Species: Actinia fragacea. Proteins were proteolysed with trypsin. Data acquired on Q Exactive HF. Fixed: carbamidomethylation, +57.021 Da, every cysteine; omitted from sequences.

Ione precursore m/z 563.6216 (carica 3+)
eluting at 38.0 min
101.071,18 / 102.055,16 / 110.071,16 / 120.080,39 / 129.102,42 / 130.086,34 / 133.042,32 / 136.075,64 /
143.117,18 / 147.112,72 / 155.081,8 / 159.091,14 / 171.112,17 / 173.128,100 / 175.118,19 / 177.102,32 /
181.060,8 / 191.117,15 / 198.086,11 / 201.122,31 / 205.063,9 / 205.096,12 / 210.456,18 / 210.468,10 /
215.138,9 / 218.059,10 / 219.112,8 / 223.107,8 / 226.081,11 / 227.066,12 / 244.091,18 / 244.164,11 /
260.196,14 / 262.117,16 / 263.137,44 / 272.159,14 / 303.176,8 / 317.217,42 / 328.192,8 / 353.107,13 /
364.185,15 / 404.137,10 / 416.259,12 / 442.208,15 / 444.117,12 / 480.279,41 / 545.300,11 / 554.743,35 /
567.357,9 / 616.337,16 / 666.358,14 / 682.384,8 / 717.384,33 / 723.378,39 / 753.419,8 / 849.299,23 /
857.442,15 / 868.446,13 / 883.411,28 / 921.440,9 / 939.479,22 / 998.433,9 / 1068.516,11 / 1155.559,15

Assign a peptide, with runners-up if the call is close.
TVAVYSEADADALHVK
Confidence: very strong, 99%
Competing matches: none found

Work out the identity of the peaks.
imm. E at 102.055; imm. H at 110.071; y1-H2O at 129.102; y1-NH3 at 130.086; imm. Y at 136.075; y1 at 147.112; a2 at 173.128; b2 at 201.122; a3 at 244.164; b3 at 272.159; y5 at 567.357; y6 at 682.384; y7 at 753.419; y8 at 868.446; y9 at 939.479; y10 at 1068.516; y11 at 1155.559

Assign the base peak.
For m/z 173.128, the assignment is a2: the first 2 residues (TV), charge 1+, minus CO.

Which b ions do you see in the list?
b2 and b3.

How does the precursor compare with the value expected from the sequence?
The m/z should be 563.6212 in theory, so the error is +0.7 ppm.